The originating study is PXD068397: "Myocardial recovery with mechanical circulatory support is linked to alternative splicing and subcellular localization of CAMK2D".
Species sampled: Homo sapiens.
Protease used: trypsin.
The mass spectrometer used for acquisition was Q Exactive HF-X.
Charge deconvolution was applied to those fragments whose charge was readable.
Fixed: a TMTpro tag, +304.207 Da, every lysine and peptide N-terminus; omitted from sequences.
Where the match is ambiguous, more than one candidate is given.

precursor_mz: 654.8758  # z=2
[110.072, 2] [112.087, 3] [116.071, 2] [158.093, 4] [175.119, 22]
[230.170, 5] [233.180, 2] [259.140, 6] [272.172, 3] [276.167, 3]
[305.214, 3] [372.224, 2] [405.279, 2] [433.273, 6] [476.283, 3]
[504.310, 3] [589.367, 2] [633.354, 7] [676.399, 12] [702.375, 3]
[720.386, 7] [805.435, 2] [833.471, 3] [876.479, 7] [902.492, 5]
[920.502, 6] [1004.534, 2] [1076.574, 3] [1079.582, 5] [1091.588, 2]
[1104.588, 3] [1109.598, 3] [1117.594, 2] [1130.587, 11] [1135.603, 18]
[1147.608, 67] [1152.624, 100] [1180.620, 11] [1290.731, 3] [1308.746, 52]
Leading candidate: QAESLSLTR
Conf.: almost certain, 99%
PTMs: only the fixed ones
Chemical formula: C49[13C]7H98N14[15N]2O19
Monoisotopic mass: 1307.7370 Da
Cleavages seen: 8 of 8
Protein: Pericentriolar material 1 protein (PCM1, Q15154)
Protein positions: 367-375
Protein's organism: Homo sapiens
Residues whose order the peaks leave open: none
Fragment assignments: imm(R-NH3) 112.087, y1-NH3 158.093, y1 175.119, y2-NH3 259.140, y2 276.167, cleaved tag 305.214, y3-NH3 372.224, a1 405.279, b1 433.273, y4 476.283, b2 504.310, y5 589.367, b3 633.354, y6 676.399, b4-H2O 702.375, b4 720.386, y7 805.435, b5 833.471, y8 876.479, b6-H2O 902.492, b6 920.502, parent 1308.746